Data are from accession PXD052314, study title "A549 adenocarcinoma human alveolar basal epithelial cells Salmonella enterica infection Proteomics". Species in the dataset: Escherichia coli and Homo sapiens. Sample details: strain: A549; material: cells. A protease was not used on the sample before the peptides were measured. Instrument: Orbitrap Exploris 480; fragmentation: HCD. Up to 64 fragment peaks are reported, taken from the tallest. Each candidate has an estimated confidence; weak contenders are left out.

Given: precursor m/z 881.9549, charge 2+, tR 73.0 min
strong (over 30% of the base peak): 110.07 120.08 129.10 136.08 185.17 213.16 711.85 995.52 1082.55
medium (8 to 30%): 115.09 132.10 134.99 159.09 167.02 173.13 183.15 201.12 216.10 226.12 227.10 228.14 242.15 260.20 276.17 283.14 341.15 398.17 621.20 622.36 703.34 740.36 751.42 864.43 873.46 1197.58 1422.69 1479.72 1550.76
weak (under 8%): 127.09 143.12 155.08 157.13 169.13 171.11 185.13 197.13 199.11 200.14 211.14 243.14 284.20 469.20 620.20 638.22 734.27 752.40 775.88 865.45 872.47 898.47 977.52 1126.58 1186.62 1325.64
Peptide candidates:
#1 VIAGPQDSPFEGGTFKL - secure
Chemical formula: C81H123N19O25; Theoretical neutral mass: 1761.8938 Da; Mass error: +0.8 ppm; Cleavages seen: 11 of 16; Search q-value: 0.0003; Source protein: Ubiquitin-conjugating enzyme E2 N (UBE2N, P61088); Location: 38-54; Residues whose order the peaks leave open: V1-I2, F10-E11, G12-F15
Assignments: {"a2": 185.17, "y9": 995.52, "y13++": 711.85, "imm F": 120.08, "b2": 213.16, "y10": 1082.55, "y11": 1197.58, "int. PQ": 226.12, "y6": 622.36, "y15": 1550.76, "y14": 1479.72, "y13": 1422.69, "y2": 260.20, "y14++": 740.36, "int. PQD": 341.15, "int. FK": 276.17, "y13-NH3++": 703.34, "int. GGT": 216.10, "int. GPQD": 398.17, "int. GPQ": 283.14, "y1": 132.10, "int. IAG": 242.15, "int. GP": 155.08, "b3": 284.20, "int. IA-CO": 157.13, "y12": 1325.64, "b9": 865.45, "y15++": 775.88, "int. GP-CO": 127.09, "y8": 898.47, "y9-H2O": 977.52, "int. IA": 185.13}